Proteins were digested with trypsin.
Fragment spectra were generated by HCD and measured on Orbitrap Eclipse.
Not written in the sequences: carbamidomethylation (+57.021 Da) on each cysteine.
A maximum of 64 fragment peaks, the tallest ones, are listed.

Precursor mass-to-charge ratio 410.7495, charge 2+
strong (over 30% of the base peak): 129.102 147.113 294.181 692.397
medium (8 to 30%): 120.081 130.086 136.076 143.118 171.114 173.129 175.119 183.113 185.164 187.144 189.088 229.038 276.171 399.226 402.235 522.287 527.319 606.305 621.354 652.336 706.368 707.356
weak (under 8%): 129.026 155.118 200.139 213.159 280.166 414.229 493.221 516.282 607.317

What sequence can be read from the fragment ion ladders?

Precursor m/z 410.7495 at 2+ works out to 819.484 Da neutral mass.

The y ions, taken from the C-terminus, build up from water plus a proton (19.018):
y1 147.113: +128.095 = K
y2 294.181: +147.068 = F
y4 522.287: +228.106 = a mass that would fit D + L/I, or E + V, or M + P
y5 621.354: +99.067 = V
y6 692.397: +71.043 = A
The gap from the last y ion to the whole peptide (MH+) is 128.09, which corresponds to K

We read the b series from the N-terminus, starting from a proton (1.007):
b2 200.139: +199.132 = a mass that would fit A + K
b(n) 527.319: +327.180 = a stretch that the mass alone does not identify
From the last b ion to the whole peptide (MH+ - H2O): 275.16 = a mass that would fit F + K

Sequence with mass gaps: KAV<gap 228.106>FK.

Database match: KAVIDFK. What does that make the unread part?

228.106: ID, 228.111 by calculation
Peptide mass: 819.485 Da (calculated).

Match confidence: 99%
Peak annotations: y1 = 147.113 | y2 = 294.181 | y4 = 522.287 | y5 = 621.354 | y6 = 692.397 | b2 = 200.139 | b5 = 527.319 | y1-H2O = 129.102 | y1-NH3 = 130.086 | y2-H2O = 276.171 | b2-NH3 = 183.113 | precursor-NH3 2+ = 402.235 | internal AV-CO = 143.118 | internal AV = 171.114 | internal VI-CO = 185.164 | internal VI = 213.159 | internal AVID = 399.226 | Imm-F = 120.081